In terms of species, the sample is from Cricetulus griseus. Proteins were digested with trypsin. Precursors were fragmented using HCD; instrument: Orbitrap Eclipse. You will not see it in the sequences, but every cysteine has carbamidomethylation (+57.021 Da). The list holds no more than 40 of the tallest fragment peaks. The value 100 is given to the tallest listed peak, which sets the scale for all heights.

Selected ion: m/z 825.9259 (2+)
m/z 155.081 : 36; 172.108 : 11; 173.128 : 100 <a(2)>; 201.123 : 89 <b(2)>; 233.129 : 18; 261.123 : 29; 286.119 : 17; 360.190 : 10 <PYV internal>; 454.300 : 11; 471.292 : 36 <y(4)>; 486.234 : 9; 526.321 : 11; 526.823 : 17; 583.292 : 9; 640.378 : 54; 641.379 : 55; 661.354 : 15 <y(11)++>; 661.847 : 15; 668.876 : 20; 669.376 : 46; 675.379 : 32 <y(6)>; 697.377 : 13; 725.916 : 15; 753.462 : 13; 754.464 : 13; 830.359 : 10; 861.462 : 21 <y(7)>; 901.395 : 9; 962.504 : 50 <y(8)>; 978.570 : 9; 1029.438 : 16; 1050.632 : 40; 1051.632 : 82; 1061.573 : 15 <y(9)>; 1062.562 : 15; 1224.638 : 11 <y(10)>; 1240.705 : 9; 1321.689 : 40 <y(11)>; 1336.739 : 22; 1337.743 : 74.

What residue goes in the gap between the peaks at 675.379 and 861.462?
That is a gap of 186.083, so it matches tryptophan (W) (residue mass 186.079).

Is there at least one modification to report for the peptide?
No modification to report.

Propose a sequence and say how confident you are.
TVEPYVTWGFPNLK 0.99

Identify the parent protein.
Large ribosomal subunit protein uL30 (Rpl7l1, G3HR61), residues 133 to 146.

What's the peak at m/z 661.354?
Ion y(11)++ is the peak at m/z 661.354: the last 11 residues (PYVTWGFPNLK), charge 2+.

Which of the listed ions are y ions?
y4, y6, y7, y8, y9, y10 and y11.

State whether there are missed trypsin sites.
Missed cleavages: none.